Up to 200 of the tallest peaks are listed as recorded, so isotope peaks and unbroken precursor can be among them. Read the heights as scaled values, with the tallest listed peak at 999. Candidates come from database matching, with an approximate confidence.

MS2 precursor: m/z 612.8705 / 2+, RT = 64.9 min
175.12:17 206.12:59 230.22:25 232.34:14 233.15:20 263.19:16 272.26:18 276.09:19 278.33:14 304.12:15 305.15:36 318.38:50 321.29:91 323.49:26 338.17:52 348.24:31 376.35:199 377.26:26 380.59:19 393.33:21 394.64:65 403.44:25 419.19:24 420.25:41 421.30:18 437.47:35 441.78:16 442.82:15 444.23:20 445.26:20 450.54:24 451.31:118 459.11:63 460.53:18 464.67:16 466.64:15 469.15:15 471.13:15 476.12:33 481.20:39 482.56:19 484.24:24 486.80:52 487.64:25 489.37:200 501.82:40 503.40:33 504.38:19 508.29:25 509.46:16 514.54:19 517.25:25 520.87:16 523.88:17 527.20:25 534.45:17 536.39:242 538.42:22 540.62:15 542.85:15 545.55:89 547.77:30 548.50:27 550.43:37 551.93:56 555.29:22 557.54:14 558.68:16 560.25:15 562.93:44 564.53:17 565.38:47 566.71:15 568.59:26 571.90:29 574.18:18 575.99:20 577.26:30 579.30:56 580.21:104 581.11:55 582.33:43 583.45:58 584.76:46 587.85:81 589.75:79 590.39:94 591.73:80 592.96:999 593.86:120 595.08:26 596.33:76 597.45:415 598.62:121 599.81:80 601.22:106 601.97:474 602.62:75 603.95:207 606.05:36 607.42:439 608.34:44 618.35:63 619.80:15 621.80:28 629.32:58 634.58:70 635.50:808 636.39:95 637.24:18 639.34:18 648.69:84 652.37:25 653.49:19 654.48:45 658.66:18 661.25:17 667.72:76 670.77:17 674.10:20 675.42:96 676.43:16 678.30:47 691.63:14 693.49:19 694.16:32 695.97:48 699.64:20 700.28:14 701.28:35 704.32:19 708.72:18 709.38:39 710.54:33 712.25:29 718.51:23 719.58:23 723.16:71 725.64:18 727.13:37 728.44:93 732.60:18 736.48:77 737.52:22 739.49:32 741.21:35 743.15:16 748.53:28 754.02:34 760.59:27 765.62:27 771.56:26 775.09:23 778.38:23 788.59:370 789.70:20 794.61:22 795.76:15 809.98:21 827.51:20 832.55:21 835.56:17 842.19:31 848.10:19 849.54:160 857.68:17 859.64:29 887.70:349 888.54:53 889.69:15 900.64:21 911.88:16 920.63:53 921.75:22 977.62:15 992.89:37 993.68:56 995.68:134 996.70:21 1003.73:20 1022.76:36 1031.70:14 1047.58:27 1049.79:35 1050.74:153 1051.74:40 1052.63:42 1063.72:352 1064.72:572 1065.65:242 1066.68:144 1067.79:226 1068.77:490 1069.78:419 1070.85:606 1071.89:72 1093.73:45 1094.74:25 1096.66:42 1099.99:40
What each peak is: y2+ at 338.17; y4+ at 550.43; y5+ at 607.42; y6+ at 736.48; y7+ at 849.54; b1+ at 376.35; b2+ at 489.37; b4+ at 675.42; b5+ at 788.59; b6+ at 887.70; b7+ at 1050.74; y2-NH3+ at 321.29; y6-H2O+ at 718.51; y7-NH3+ at 832.55; a3+ or y5-NH3+ at 590.39; p-H2O++ at 603.95; b1+ isotope at 377.26; y5+ isotope at 608.34; b4+ isotope at 676.43; y6+ isotope at 737.52; b5+ isotope at 789.70; b6+ isotope at 888.54; b7+ isotope at 1051.74
Potential peptides:
  (tmtpro)-ALEGLVYR - 99%
Modifications: a TMTpro tag on the N-terminus
Formula: C50[13C]7H94N12[15N]2O15
Precursor error: +5.4 ppm
Backbone bonds with an ion: 7 of 7
Precursor neutral mass: 1223.726 Da

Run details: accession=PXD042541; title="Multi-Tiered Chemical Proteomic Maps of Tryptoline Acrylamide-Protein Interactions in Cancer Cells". Species: Homo sapiens. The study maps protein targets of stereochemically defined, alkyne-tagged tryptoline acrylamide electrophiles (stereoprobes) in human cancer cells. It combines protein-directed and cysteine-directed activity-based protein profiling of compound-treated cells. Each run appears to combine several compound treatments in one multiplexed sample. Sample details: strain: Ramos; material: cells. Peptides were generated by digestion with trypsin. How were the ions fragmented? By CID. Low-resolution MS/MS; allow 0.5 m/z on fragment masses.